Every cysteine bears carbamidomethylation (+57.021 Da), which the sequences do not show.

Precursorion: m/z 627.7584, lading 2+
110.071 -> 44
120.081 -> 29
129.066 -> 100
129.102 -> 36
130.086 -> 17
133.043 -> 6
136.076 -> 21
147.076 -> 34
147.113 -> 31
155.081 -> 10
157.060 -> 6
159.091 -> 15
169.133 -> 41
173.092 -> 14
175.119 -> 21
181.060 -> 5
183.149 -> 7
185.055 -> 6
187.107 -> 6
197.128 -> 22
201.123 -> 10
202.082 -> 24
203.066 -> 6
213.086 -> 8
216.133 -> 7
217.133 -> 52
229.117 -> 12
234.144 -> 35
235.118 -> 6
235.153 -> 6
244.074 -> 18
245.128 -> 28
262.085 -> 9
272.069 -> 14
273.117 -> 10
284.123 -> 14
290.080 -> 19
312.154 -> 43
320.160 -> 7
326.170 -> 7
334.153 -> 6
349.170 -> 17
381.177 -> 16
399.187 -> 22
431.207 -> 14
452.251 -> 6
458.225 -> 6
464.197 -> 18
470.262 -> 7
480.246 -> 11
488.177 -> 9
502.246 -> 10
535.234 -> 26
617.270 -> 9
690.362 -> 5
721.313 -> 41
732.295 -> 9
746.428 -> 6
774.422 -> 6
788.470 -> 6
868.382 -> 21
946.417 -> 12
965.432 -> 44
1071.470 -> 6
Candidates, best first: {"ECPFWADDSK": 0.99}
Modified residues: only the fixed ones | Chemical formula: C55H75N13O19S | Precursor mass error: -0.0 ppm | Explained intensity: 38% | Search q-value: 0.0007 | Precursor neutral mass: 1253.502 Da
Fragment ions:
mz,ion
147.11,y1
234.14,y2
349.17,y3
464.20,y4
535.23,y5
721.31,y6
868.38,y7
965.43,y8
290.08,b2
129.10,y1-H2O
130.09,y1-NH3
216.13,y2-H2O
272.07,b2-H2O
262.09,a2
431.21,int(PFW)
488.18,int(WADD)
502.25,int(PFWA)
617.27,int(PFWAD)
732.30,int(PFWADD)
120.08,immonium F
133.04,immonium C(cam)
159.09,immonium W

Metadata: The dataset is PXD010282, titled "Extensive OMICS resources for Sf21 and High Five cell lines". Organisms in this study: Spodoptera frugiperda and Trichoplusia ni. Sample conditions: strain: Sf21; material: cells; extract: tryptic peptides, high pH reversed-phase prefractionated; method: MaxQuant Andromeda peak list, HCD FTMS. Enzyme used for proteolysis: trypsin. Processing: isotope clusters collapsed and converted to charge 1; other peaks left as measured.